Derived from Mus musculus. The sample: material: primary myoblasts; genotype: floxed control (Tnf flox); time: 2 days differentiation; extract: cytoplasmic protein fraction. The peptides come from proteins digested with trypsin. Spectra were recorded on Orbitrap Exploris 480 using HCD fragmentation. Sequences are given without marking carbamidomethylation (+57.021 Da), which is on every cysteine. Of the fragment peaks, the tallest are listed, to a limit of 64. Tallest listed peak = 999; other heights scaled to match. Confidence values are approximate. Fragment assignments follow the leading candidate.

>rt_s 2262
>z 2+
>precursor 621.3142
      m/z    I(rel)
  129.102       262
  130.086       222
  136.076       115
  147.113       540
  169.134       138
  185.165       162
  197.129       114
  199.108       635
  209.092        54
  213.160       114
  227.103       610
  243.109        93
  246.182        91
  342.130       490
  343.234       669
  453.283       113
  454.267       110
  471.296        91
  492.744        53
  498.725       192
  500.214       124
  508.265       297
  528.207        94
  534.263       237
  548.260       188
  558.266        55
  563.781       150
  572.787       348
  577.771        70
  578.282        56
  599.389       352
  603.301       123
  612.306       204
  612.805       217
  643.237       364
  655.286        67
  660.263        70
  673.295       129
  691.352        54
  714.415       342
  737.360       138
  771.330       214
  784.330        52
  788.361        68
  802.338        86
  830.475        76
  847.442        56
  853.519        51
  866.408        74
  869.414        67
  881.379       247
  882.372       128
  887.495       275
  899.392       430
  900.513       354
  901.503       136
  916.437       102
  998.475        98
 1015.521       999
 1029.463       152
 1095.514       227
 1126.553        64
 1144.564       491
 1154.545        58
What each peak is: 147.11 (y1), 246.18 (y2), 343.23 (y3), 471.30 (y4), 599.39 (y5), 714.42 (y6), 1015.52 (y8), 508.27 (y8²⁺), 1144.56 (y9), 572.79 (y9²⁺), 227.10 (b2), 342.13 (b3), 528.21 (b4), 643.24 (b5), 771.33 (b6), 899.39 (b7), 498.73 (b8²⁺), 1095.51 (b9), 548.26 (b9²⁺), 129.10 (y1-H2O), 130.09 (y1-NH3), 453.28 (y4-H2O), 454.27 (y4-NH3), 1126.55 (y9-H2O), 563.78 (y9-H2O²⁺), 209.09 (b2-H2O), 881.38 (b7-H2O), 882.37 (b7-NH3), 199.11 (a2), 500.21 (a4), 612.31 (p-H2O²⁺), 612.81 (p-NH3²⁺), 169.13 (int(PV-CO)), 197.13 (int(PV)), 558.27 (int(WDKQ))
Matches:
- PEDWDKQPVK (0.99)
PTMs: none
Elemental formula: C56H84N14O18
Calculated monoisotopic mass: 1240.6088 Da
Error: +4.1 ppm
Matched intensity: 76%
Cleavages seen: 9 of 9
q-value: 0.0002
Organism: Mus musculus
Precursor neutral mass: 1240.614 Da
Cleavage: one end was not made by the enzyme